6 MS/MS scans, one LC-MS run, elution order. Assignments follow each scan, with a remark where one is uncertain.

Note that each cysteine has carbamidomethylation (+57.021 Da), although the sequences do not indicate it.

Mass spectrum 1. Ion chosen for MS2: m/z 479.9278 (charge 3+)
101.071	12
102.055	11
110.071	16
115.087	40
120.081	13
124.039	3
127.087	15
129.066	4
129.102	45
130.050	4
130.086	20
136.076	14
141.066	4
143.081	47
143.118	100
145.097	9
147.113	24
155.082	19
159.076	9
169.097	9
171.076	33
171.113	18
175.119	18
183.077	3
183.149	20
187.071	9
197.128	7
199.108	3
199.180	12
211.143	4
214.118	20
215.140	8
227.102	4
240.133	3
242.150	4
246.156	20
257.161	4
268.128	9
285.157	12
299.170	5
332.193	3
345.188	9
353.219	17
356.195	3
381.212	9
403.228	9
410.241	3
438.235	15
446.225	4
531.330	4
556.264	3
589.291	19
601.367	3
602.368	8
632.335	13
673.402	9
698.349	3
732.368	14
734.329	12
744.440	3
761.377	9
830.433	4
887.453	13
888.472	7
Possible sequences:
#1 GLP[Oxidation]GPIGP[Oxidation]KGEAGQK, favoured, 70%
What each peak is:
ion	m/z
imm(Q)	101.071
imm(E)	102.055
y1-H2O	129.102
y1-NH3	130.086
a2	143.118
y1	147.113
b2	171.113
y2-H2O	257.161
int P[Oxidation]GP	268.128
int GP[Oxidation]K	299.170
y3	332.193
int LP[Oxidation]GP	381.212
y4	403.228
a5	410.241
b5	438.235
y6	589.291
y8	830.433
y9	887.453

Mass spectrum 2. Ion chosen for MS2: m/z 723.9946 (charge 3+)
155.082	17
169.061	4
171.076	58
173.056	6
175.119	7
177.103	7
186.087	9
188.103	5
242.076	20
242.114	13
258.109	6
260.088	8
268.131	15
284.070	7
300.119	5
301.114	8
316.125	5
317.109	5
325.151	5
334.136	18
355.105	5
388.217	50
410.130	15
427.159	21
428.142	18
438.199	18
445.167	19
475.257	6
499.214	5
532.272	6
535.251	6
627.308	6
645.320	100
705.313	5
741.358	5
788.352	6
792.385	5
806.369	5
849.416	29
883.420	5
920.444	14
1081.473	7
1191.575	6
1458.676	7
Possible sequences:
#1 GSDGQP[Oxidation]GPP[Oxidation]GPP[Oxidation]GTAGFP[Oxidation]GSP[Oxidation]GAK, uncertain, 60%
What each peak is:
ion	m/z
int GP	155.082
int P[Oxidation]G	171.076
int DG	173.056
int GQ	186.087
b3-H2O	242.076
int QP[Oxidation]	242.114
int P[Oxidation]GS	258.109
b3	260.088
int P[Oxidation]GP	268.131
int DGQ	301.114
b4	317.109
int GPP[Oxidation]G	325.151
y4	388.217
b5-H2O	427.159
b5-NH3	428.142
int P[Oxidation]GPP[Oxidation]G	438.199
b5	445.167
y5	475.257
int P[Oxidation]GSP[Oxidation]GA	499.214
y6	532.272
int P[Oxidation]GPP[Oxidation]GP	535.251
y7-H2O	627.308
y7	645.320
y8	792.385
y9	849.416
y10	920.444
y13	1191.575
y16	1458.676

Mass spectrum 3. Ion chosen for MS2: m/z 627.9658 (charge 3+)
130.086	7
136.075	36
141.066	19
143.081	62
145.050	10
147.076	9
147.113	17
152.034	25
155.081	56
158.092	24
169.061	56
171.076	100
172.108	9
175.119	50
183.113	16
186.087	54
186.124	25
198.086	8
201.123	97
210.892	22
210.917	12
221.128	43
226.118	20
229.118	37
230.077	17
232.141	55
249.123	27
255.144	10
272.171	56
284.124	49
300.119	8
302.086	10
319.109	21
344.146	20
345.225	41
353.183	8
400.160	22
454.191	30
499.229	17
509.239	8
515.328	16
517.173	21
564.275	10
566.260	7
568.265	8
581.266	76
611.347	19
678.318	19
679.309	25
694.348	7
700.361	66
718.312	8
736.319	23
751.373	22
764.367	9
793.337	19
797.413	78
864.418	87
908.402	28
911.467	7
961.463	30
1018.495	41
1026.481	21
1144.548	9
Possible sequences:
#1 GQP[Oxidation]GPP[Oxidation]GP[Oxidation]QGPP[Oxidation]GIGYEGR, outside chance, 35%
#2 GQP[Oxidation]GP[Oxidation]P[Oxidation]GPQGPP[Oxidation]GIGYEGR, outside chance, 30%
What each peak is (first sequence):
ion	m/z
imm(Y)	136.075
a2	158.092
b2-NH3	169.061
y1	175.119
b2	186.087
y2	232.141
int P[Oxidation]GP[Oxidation]	284.124
b6	566.260
y5	581.266
y6	694.348
b8-H2O	718.312
b8	736.319
y7	751.373
y8	864.418
y9	961.463
y10	1018.495

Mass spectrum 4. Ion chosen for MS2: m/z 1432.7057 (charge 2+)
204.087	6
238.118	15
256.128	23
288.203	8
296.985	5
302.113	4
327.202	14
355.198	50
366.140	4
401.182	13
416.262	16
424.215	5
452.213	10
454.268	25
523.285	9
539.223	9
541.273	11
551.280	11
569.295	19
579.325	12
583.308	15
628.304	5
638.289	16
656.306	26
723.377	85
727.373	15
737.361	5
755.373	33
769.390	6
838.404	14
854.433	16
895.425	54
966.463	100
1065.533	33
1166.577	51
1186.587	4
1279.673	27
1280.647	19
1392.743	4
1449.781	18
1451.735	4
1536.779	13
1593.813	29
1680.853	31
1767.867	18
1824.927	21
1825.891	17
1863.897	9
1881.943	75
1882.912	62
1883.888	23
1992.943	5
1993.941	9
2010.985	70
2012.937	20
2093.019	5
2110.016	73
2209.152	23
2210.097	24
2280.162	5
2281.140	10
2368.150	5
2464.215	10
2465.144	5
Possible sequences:
#1 VRTDITYPAGFM[Oxidation]DVISIDKTGENFR at M+3, uncertain, 50%
#2 VRTDITYP[Oxidation]AGFMDVISIDKTGENFR at M+3, outside chance, 10%
#3 MTLPGGPTGM[Oxidation]ARPGGARPCSPGLERAPR at M+1, outside chance, 5%
What each peak is (first sequence):
ion	m/z
y8	966.463
y10	1166.577
y21-H2O++	1186.587
y11	1279.673
b18-NH3	1993.941
b18	2010.985

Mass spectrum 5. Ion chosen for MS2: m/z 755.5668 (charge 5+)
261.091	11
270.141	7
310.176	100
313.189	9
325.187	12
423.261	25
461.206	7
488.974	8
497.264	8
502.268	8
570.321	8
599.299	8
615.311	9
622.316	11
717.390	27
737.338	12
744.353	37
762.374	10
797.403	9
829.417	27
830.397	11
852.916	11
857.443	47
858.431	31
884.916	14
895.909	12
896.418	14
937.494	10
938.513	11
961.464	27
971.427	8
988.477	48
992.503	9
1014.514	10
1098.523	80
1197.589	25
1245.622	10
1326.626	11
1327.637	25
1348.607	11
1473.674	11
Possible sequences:
#1 LGSNDKEIMKELMEN[Deamidated]GPVQALM[Oxidation]EVHEDFFLYK at M+2, probable, 85%
Explained intensity: 76%
Protein match: Tubulointerstitial nephritis antigen-like (TINAGL1, Q9GZM7)
Protein's organism: Homo sapiens
Order not fixed by the main ion series: L1-K6, K10-E11, L12-G16, P17-L21, E26-D27, Y31-K32
What each peak is:
ion	m/z
int ME	261.091
y2	310.176
int QAL	313.189
int PVQ	325.187
y3	423.261
int ALM[Oxidation]E	461.206
int KEIM	502.268
y4	570.321
y9++	599.299
b6	615.311
y5	717.390
y11++	737.338
b7	744.353
b8	857.443
y14-NH3++	884.916
b16++	895.909
b16++ isotope	896.418
y7	961.464
b9	988.477
y8	1098.523
y9	1197.589
b11	1245.622
y10	1326.626
y10 isotope	1327.637
y11	1473.674

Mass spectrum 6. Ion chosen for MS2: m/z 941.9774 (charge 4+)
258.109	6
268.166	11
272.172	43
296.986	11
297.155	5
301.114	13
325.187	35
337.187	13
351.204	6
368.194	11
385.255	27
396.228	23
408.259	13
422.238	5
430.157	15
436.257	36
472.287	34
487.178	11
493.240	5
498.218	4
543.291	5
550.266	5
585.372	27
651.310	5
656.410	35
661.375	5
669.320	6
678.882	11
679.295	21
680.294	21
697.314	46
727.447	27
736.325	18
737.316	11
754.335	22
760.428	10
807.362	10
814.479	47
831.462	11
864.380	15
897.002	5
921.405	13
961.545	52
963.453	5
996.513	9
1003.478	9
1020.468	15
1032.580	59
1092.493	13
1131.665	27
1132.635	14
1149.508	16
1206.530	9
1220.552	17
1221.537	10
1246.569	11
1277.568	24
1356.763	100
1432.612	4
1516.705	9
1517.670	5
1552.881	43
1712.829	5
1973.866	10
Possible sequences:
#1 DGQEGPIGPP[Oxidation]GPQGEQGVEGAPAAPVPQVAFSAALSLPR, uncertain, 60%
What each peak is:
ion	m/z
int QE	258.109
int GPI	268.166
y2	272.172
int GAPA	297.155
b3	301.114
int VPQ	325.187
int PAAP	337.187
y3	385.255
int PVPQ	422.238
b4	430.157
int PAAPV	436.257
y4	472.287
b5	487.178
int PP[Oxidation]GPQ	493.240
int PQVAF	543.291
int PP[Oxidation]GPQG	550.266
y5	585.372
y6	656.410
a7	669.320
y13++	678.882
b7-NH3	680.294
b7	697.314
y7	727.447
b8-H2O	736.325
b8-NH3	737.316
b8	754.335
y8	814.479
y9	961.545
y10	1032.580
b13	1246.569
y13	1356.763
y15	1552.881
b21	1973.866

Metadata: Origin (species): Homo sapiens. The study examines how the post-mortem interval affects protein quantification in human left anterior descending coronary artery samples collected at autopsy. Samples were taken from proximal and distal regions and analysed by label-free proteomics. Protein abundances were correlated with post-mortem interval, and sex differences were compared with fresh-frozen samples. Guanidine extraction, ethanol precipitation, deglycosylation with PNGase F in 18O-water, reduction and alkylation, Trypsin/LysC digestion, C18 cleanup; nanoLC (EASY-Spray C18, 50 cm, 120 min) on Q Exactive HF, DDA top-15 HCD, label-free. Experimental condition: material: left anterior descending coronary artery, proximal segment. The digest was prepared with trypsin. Spectra were recorded on Q Exactive HF using HCD fragmentation.